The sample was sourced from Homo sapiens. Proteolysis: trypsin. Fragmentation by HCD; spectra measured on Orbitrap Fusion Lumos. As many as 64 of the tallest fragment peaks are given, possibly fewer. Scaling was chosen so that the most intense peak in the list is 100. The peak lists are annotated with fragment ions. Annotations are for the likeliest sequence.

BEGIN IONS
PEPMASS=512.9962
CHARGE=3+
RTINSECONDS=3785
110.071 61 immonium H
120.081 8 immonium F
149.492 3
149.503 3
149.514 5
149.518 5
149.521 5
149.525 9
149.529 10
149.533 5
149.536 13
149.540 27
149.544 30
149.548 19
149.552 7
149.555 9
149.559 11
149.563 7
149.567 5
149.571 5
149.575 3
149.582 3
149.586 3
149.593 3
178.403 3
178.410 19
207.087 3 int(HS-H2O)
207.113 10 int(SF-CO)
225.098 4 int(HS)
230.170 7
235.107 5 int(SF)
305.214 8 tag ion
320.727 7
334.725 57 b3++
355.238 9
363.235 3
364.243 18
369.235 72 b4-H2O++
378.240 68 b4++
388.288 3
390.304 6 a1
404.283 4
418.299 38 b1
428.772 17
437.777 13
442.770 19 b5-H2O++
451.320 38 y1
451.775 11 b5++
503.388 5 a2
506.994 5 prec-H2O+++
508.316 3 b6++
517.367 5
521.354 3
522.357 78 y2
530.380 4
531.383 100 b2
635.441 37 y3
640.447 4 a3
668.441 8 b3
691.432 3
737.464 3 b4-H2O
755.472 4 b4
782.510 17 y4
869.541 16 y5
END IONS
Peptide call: (tmtpro)-LLHSFLAK(tmtpro)
Chance of being right: 99%
Could also be: nothing close
Elemental formula: C61[13C]14H123N13[15N]4O16
Cleavages seen: 7 of 7
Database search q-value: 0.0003